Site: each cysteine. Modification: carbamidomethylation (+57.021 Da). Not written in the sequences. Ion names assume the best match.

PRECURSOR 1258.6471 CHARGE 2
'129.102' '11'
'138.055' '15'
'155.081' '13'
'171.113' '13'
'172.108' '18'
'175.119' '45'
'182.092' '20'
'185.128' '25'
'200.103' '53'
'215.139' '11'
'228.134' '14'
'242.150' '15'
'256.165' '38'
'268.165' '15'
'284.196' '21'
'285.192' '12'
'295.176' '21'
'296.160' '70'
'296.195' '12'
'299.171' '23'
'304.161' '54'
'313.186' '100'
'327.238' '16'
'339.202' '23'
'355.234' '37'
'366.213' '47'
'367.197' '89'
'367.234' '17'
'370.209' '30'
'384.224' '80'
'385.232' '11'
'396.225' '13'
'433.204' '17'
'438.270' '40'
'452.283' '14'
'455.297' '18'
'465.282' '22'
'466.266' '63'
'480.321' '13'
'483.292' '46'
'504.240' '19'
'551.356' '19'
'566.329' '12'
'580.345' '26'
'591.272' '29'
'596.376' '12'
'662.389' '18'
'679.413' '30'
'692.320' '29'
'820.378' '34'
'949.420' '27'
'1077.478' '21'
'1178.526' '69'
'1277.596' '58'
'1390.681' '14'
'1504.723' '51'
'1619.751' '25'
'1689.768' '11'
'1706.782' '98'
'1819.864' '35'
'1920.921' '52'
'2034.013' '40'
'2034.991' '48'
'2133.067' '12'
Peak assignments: [(175.119, "y1 +R"), (304.161, "y2 +E"), (433.204, "y3 +E"), (504.240, "y4 +A"), (591.272, "y5 +S"), (692.320, "y6 +T"), (820.378, "y7 +Q"), (949.420, "y8 +E"), (1077.478, "y9 +Q"), (1178.526, "y10 +T"), (1277.596, "y11 +V"), (1390.681, "y12 +I"), (1504.723, "y13 +N"), (1619.751, "y14 +D"), (1706.782, "y15 +S"), (1819.864, "y16 +I"), (1920.921, "y17 +T"), (2034.013, "y18 +L"), (2133.067, "y19 +V"), (200.103, "b2 +QA"), (313.186, "b3 +L"), (384.224, "b4 +A"), (483.292, "b5 +V"), (596.376, "b6 +L"), (1689.768, "y15-NH3"), (182.092, "b2-H2O"), (295.176, "b3-H2O"), (296.160, "b3-NH3"), (366.213, "b4-H2O"), (367.197, "b4-NH3"), (465.282, "b5-H2O"), (466.266, "b5-NH3"), (679.413, "b7-H2O"), (172.108, "a2"), (285.192, "a3"), (455.297, "a5"), (171.113, "internal AV"), (185.128, "internal AL"), (215.139, "internal LT"), (228.134, "internal NI"), (256.165, "internal ALA"), (284.196, "internal LAV"), (355.234, "internal ALAV")]
Hits:
1) QALAVLTISDNIVTQEQTSAEER - almost certain, 99%
Modifications: none
Monoisotopic mass: 2515.2766 Da
Matched intensity: 80%
Bond coverage: 21 of 22
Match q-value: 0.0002
Taxon: Treponema denticola

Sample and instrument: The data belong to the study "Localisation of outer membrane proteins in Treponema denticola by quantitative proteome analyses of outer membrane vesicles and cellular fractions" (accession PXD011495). The sample originates from Treponema denticola ATCC 35405. Sample details: strain: ATCC 35405. Protein cleavage by trypsin. The instrument was Q Exactive.